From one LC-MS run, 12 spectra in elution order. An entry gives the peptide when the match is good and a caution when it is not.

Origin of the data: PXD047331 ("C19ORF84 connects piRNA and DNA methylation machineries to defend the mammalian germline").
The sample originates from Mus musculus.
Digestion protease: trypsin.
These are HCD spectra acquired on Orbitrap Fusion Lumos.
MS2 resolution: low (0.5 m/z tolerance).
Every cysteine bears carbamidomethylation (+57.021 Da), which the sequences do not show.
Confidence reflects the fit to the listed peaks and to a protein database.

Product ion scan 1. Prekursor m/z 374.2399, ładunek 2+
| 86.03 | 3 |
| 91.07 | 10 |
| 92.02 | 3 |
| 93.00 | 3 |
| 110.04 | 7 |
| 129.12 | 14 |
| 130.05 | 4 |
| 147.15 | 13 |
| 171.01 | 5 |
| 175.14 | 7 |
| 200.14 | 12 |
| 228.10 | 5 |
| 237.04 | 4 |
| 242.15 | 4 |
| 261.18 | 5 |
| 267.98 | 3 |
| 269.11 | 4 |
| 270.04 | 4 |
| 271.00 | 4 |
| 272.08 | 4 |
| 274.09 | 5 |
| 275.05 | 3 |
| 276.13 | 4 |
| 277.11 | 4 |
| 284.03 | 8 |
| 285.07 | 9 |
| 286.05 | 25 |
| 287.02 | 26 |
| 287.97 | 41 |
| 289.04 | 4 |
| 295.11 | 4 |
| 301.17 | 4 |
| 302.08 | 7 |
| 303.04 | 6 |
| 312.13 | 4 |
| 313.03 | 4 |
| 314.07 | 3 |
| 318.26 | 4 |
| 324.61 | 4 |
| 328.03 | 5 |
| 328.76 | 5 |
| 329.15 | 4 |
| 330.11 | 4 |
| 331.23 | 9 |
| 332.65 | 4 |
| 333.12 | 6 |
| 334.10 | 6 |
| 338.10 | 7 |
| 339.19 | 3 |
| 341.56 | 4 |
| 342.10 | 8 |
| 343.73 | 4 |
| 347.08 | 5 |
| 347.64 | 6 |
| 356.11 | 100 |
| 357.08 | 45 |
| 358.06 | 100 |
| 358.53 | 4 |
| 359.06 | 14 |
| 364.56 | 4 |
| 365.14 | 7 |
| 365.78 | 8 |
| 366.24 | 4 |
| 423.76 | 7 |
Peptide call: unidentified
Precursor neutral mass: 746.465 Da

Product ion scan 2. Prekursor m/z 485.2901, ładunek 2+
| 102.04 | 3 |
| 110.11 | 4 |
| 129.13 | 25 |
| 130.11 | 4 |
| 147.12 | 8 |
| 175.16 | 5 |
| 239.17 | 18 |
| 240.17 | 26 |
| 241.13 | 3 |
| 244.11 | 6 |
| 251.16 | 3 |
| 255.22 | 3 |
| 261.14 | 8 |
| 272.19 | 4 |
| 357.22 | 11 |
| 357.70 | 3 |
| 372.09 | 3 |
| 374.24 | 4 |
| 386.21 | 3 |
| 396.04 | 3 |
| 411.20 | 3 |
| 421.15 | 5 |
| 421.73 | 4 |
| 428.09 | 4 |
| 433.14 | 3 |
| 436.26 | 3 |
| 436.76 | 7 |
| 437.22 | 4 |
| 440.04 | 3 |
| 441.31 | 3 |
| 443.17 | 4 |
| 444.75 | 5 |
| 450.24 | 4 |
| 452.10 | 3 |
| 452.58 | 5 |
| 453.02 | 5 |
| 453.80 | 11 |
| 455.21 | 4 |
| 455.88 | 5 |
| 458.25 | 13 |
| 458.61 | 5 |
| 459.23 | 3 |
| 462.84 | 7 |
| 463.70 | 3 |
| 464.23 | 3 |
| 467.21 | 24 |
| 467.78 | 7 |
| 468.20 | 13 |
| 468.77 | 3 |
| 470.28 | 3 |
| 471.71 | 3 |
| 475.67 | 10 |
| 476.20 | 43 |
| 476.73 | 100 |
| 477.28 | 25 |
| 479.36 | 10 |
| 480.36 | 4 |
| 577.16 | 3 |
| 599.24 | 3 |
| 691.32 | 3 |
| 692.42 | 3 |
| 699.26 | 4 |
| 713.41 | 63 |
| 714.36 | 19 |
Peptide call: QKPELLNK (confidence 0.85)
Modified residues: none
Theoretical neutral mass: 968.5655 Da
Precursor mass error: +0.2 ppm
Matched intensity: 48%
Bonds covered: 4 of 7
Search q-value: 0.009
Precursor neutral mass: 968.566 Da
Annotated peaks: 129.13 is y1-H2O, 147.12 is y1, 239.17 is b2-H2O, 240.17 is b2-NH3, 261.14 is y2, 357.22 is y3-NH3 or y6^2+, 374.24 is y3, 470.28 is y4-NH3, 476.73 is precursor-H2O^2+, 691.32 is b6-H2O, 692.42 is b6-NH3, 713.41 is y6, 714.36 is y6 M+1

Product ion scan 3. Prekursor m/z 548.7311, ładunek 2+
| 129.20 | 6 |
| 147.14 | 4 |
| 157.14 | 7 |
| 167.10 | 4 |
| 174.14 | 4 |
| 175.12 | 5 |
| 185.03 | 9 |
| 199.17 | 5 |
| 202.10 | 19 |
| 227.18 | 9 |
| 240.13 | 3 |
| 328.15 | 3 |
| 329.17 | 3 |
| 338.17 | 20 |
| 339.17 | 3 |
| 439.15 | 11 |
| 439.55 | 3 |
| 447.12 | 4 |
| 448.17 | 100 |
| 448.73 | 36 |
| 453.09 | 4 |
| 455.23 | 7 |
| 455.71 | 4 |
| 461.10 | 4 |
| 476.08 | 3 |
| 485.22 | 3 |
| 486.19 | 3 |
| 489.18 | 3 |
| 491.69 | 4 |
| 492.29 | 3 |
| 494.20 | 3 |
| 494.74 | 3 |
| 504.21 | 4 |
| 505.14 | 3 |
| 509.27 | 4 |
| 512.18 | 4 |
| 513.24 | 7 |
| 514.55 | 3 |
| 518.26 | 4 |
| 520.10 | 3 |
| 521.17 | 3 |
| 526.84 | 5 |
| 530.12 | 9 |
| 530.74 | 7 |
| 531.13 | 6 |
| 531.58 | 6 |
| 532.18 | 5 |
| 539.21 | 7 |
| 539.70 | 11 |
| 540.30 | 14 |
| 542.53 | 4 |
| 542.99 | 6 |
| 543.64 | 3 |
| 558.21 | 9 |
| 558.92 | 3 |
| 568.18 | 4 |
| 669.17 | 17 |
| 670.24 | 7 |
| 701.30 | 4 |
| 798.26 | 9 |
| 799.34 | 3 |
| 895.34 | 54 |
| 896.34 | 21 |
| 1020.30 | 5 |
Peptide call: SNPETDDYR (confidence 0.99)
Modified residues: none
Theoretical neutral mass: 1095.4469 Da
Precursor mass error: +0.7 ppm
Matched intensity: 55%
Bonds covered: 7 of 8
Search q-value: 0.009
Precursor neutral mass: 1095.448 Da
Annotated peaks: 157.14 is y1-H2O, 174.14 is a2, 175.12 is y1, 185.03 is b2-NH3, 202.10 is b2, 338.17 is y2, 439.15 is y7-H2O^2+, 448.17 is y7^2+, 453.09 is y3, 512.18 is b5-NH3, 539.70 is precursor-H2O^2+, 568.18 is y4, 669.17 is y5, 670.24 is y5 M+1, 798.26 is y6, 799.34 is y6 M+1, 895.34 is y7, 896.34 is y7 M+1

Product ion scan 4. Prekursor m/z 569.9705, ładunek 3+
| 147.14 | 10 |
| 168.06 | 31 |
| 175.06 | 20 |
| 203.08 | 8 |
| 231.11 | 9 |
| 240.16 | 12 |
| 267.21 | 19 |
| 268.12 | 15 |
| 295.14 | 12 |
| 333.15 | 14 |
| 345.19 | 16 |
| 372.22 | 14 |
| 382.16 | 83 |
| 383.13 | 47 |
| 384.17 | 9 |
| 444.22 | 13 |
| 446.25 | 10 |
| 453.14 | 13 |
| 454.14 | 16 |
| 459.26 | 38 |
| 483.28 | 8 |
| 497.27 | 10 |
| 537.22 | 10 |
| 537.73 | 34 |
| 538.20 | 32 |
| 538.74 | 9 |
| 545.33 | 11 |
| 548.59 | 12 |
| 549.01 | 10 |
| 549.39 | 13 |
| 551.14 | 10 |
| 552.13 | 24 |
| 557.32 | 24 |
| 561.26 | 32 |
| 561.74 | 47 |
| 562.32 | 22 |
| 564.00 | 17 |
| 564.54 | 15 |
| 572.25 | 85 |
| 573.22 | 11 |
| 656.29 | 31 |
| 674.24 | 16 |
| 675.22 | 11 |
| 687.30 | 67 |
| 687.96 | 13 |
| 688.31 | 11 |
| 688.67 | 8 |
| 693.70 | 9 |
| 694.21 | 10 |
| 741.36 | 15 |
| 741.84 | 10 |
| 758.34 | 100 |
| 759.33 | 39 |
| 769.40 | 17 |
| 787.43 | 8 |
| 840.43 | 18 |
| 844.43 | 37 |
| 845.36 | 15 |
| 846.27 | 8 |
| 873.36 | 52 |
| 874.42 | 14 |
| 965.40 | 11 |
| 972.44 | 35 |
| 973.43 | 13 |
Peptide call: unassigned
Precursor neutral mass: 1706.890 Da

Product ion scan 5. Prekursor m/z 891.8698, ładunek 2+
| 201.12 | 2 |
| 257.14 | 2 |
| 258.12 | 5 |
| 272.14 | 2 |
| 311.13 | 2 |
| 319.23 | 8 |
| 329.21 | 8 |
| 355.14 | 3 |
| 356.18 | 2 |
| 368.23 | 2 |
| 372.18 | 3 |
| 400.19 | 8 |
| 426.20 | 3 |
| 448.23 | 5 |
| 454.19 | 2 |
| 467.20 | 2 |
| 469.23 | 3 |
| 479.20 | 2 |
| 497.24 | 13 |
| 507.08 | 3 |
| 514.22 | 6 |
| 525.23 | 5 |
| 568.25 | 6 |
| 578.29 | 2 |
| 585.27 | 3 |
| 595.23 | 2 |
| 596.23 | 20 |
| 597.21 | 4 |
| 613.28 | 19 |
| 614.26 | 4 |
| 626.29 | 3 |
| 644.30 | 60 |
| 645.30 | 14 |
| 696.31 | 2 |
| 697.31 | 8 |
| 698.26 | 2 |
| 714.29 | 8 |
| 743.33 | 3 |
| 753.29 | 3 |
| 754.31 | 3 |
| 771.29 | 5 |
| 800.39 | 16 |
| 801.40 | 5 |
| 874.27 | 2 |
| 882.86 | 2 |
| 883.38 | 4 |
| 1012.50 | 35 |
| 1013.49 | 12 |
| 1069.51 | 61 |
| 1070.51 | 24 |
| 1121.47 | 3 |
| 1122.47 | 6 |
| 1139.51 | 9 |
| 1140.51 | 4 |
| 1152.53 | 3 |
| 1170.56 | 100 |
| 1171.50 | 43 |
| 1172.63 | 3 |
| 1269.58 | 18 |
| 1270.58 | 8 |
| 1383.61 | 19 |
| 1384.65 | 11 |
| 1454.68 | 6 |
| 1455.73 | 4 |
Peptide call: none found
Precursor neutral mass: 1781.725 Da

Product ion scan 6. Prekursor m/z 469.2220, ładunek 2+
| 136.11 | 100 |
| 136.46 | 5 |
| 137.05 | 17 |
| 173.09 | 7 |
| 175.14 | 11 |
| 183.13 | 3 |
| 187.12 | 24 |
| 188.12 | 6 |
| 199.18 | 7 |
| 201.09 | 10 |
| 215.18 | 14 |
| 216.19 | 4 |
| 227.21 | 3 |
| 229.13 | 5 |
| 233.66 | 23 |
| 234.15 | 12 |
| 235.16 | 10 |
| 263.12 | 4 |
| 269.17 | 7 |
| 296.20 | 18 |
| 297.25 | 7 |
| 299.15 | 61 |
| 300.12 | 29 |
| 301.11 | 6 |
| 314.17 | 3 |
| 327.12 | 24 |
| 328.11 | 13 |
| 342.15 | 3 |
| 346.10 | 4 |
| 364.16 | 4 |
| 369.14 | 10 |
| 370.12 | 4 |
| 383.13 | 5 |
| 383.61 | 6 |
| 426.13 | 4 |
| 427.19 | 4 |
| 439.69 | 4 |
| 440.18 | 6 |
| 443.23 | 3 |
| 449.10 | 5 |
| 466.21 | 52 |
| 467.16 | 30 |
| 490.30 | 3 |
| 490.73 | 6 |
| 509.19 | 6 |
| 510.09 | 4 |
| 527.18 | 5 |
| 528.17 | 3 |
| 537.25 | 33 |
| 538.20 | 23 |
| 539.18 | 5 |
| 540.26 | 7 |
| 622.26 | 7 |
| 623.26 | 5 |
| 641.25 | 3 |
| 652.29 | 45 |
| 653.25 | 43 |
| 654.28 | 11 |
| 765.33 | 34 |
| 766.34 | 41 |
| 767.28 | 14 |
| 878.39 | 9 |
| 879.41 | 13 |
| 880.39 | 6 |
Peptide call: no confident match
Precursor neutral mass: 936.429 Da

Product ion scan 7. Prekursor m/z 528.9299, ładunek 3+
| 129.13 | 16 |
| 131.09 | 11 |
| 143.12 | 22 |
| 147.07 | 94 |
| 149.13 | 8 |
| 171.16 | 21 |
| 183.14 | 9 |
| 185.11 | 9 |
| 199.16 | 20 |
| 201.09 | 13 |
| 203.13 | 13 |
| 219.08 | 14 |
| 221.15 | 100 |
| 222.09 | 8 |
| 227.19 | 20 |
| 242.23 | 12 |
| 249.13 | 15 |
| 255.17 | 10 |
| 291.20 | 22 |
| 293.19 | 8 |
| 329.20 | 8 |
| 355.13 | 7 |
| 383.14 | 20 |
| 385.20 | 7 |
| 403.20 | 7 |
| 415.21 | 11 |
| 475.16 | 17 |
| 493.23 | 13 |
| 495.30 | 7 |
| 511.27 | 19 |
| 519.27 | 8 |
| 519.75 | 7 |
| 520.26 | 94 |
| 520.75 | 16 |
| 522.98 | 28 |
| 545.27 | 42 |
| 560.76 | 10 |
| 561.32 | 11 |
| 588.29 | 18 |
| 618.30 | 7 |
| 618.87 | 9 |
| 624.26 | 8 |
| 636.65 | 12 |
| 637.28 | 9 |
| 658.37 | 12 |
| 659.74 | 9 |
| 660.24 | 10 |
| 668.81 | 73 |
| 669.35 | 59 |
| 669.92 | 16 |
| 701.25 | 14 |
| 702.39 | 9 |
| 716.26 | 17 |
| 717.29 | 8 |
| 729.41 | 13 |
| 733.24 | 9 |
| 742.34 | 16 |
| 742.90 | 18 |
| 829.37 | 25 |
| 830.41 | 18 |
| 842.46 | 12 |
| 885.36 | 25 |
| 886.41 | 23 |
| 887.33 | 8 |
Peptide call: TFTDHVM[Oxidation]LFTQTK (confidence 0.80)
Precursor neutral mass: 1583.768 Da
Annotated peaks: 129.13 is y1-H2O, 147.07 is y1, 221.15 is a2, 249.13 is b2, 495.30 is y12^3+, 522.98 is precursor-H2O^3+, 560.76 is y9^2+, 618.30 is y10^2+, 624.26 is y5, 668.81 is y11^2+, 701.25 is b6, 742.34 is y12^2+

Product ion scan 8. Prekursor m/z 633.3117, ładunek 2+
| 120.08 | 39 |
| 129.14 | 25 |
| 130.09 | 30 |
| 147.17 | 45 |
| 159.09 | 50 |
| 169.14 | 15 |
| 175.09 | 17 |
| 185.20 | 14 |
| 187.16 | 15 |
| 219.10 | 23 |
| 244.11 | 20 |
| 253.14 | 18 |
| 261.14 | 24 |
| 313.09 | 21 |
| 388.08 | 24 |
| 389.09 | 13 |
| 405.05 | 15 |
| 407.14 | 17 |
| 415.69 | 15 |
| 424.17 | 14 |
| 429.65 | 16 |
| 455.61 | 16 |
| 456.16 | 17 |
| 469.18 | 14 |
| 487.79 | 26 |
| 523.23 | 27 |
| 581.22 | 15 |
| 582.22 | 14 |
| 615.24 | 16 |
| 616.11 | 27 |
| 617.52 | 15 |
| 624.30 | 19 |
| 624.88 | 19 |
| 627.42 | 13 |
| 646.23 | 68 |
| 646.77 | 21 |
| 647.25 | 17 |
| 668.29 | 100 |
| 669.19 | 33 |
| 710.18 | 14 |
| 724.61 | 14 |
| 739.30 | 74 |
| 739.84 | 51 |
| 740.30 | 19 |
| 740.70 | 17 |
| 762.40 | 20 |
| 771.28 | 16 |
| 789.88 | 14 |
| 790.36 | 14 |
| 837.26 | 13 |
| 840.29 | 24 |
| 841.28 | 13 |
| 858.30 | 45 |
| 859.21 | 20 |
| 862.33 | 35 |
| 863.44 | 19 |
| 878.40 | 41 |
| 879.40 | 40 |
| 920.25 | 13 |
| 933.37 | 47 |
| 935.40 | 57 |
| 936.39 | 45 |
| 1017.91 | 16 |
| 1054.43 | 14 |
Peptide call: DSQGPLPFYNK (confidence 0.95)
Modified residues: none
Theoretical neutral mass: 1264.6088 Da
Precursor mass error: +0.0 ppm
Matched intensity: 31%
Bonds covered: 6 of 10
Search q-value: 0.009
Precursor neutral mass: 1264.609 Da
Annotated peaks: 120.08 is immonium F, 129.14 is y1-H2O, 147.17 is y1, 175.09 is a2, 244.11 is y2-NH3, 261.14 is y2, 313.09 is b3-H2O, 388.08 is b4, 407.14 is y3-NH3, 424.17 is y3, 581.22 is b6-NH3, 624.30 is precursor-H2O^2+, 668.29 is y5, 669.19 is y5 M+1, 878.40 is y7, 935.40 is y8

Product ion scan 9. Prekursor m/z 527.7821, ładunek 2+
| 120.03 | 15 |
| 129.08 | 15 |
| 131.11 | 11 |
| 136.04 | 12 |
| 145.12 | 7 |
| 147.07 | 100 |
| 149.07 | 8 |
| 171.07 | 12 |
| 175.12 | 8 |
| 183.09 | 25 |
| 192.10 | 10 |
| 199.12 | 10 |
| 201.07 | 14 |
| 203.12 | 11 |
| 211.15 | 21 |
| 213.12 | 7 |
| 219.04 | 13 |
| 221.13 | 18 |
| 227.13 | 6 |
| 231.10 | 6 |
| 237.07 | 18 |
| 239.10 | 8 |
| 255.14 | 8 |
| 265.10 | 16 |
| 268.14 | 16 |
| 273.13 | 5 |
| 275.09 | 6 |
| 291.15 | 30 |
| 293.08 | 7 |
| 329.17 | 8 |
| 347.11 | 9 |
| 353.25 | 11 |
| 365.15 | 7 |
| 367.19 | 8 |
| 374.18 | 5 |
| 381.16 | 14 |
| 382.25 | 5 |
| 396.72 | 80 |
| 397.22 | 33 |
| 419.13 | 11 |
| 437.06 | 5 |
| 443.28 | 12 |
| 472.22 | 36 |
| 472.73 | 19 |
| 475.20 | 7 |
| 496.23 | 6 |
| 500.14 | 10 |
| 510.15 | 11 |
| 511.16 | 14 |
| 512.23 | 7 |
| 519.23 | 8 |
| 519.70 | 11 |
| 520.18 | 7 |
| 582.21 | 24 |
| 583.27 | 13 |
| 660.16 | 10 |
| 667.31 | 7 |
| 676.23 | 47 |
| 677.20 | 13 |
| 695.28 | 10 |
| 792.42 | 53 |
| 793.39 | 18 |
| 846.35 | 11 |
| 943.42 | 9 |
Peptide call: not identified
Precursor neutral mass: 1053.550 Da

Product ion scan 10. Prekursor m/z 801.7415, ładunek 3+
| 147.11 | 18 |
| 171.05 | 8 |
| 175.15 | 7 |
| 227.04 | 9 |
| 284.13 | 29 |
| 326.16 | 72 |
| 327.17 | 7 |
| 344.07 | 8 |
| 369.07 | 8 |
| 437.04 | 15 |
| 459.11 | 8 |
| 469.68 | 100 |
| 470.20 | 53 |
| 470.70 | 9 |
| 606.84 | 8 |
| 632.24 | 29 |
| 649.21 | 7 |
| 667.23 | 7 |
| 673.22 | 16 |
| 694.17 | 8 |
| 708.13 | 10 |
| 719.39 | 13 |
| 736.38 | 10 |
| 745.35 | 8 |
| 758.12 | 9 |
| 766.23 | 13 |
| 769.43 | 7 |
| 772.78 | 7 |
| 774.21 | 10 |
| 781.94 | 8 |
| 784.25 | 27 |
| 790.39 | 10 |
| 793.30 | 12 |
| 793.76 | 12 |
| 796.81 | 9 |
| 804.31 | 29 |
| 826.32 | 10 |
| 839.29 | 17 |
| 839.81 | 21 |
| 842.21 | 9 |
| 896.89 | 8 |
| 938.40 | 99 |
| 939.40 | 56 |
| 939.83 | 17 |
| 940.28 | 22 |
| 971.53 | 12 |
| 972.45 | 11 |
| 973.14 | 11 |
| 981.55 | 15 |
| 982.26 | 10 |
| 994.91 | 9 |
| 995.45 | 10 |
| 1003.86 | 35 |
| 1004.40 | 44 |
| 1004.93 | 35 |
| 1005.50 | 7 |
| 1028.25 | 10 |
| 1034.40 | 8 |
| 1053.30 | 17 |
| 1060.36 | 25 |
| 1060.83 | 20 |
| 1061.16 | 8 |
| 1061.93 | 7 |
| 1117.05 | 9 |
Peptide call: GLLIESLATM[Oxidation]ETDNRPELQEK (confidence 0.55)
Precursor neutral mass: 2402.203 Da
Annotated peaks: 147.11 is y1, 171.05 is b2, 284.13 is b3, 769.43 is a8, 804.31 is y13^2+, 839.81 is y14^2+, 939.83 is y16^2+, 1004.40 is y17^2+, 1060.36 is y18^2+, 1117.05 is y19^2+

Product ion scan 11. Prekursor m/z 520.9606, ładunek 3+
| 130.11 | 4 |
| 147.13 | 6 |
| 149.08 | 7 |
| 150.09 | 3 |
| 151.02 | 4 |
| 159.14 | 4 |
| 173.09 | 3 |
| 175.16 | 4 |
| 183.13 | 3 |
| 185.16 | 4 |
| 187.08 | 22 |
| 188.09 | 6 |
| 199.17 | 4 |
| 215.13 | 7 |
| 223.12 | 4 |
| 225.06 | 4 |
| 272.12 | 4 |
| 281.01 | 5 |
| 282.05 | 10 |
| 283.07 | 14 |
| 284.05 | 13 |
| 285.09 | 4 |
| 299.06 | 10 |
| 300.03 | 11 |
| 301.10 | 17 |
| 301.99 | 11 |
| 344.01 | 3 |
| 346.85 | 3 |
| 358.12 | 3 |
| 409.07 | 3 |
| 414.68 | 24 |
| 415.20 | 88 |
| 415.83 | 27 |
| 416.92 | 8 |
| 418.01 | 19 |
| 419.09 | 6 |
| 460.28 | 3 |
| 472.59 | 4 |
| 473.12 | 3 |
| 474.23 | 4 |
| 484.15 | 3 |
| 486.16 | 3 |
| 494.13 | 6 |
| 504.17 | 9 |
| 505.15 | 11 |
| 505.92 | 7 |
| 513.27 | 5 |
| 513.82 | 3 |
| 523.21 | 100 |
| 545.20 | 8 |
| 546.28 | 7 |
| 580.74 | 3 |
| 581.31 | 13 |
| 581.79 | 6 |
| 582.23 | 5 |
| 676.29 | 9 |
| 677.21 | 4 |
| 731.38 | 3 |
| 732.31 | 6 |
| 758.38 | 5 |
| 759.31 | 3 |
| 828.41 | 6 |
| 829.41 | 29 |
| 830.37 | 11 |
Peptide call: AKVTEAVECLLSLK (confidence 0.25)
Precursor neutral mass: 1559.860 Da
Annotated peaks: 147.13 is y1, 183.13 is b2-NH3, 282.05 is b3-NH3, 299.06 is b3, 301.10 is b6^2+, 415.20 is b8^2+, 460.28 is y4, 581.31 is y10^2+, 828.41 is b8

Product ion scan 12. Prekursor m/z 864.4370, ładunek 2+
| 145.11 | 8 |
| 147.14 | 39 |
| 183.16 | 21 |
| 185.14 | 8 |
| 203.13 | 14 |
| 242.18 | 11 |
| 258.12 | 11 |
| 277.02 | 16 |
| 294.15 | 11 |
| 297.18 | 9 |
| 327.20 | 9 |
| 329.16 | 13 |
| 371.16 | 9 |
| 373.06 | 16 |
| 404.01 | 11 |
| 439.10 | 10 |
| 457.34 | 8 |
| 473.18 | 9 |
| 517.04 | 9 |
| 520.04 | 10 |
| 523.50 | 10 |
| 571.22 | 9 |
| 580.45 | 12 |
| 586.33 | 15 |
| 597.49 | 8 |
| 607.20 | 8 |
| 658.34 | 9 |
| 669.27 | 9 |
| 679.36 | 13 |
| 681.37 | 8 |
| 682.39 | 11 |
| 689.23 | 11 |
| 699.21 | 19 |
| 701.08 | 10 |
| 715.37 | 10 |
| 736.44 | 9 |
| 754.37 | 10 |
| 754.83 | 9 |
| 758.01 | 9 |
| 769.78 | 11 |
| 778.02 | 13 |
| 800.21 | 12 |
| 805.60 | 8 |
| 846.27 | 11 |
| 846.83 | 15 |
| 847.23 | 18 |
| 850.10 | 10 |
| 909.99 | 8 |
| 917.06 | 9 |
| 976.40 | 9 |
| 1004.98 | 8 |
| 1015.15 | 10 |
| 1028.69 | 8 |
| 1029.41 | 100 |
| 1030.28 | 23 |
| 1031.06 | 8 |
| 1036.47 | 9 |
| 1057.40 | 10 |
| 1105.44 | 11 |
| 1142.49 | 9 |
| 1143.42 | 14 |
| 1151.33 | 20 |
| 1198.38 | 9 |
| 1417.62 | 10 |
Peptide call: no reliable match
Precursor neutral mass: 1726.859 Da